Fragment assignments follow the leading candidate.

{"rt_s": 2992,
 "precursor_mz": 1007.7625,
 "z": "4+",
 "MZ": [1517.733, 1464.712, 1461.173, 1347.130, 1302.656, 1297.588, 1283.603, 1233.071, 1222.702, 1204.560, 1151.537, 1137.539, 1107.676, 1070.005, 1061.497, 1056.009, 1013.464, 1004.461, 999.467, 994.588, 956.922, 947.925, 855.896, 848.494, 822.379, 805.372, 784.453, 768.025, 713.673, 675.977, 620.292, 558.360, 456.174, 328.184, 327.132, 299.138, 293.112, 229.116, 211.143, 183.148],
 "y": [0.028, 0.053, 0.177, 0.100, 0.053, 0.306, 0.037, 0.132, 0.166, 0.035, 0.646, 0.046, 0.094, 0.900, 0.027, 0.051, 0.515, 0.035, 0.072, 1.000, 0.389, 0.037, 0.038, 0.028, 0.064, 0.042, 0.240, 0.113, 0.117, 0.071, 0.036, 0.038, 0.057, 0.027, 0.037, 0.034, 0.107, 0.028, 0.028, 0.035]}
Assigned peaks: 183.148: internal-IP-CO, 211.143: internal-IP, 229.116: internal-DI, 293.112: internal-YE, 299.138: internal-YY-CO, 327.132: internal-YY, 328.184: internal-VLD, 456.174: internal-YYE, 558.360: y_5+, 675.977: b_18+++, 713.673: b_19+++, 768.025: b_20+++, 784.453: y_7+, 805.372: b_14++, 822.379: b_21+++, 855.896: b_15++, 947.925: b_17-H2O++, 956.922: b_17++, 994.588: y_9+, 1004.461: b_18-H2O++, 1013.464: b_18++, 1061.497: b_19-NH3++, 1070.005: b_19++, 1107.676: y_10+, 1151.537: b_20++, 1204.560: b_11+, 1222.702: y_11+, 1233.071: b_21++, 1297.588: b_22++, 1347.130: b_23++, 1461.173: b_25++, 1517.733: b_26++
Possible identities:
  GVDHLSDMLVHYNQTSDILYYEVLDIPLPELQGLK (confidence 0.90)
Share of listed intensity explained: 94%; Backbone bonds with an ion: 15 of 34; Measured neutral mass: 4027.021 Da; Residues whose order the peaks leave open: G1-H11, Y12-Q14, S16-D17, P27-L28, P29-E30, L31-K35

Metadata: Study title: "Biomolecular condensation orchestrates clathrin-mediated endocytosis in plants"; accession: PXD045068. The sample was sourced from Arabidopsis thaliana. The proteins had been digested by trypsin. Mass spectrometer: Q Exactive.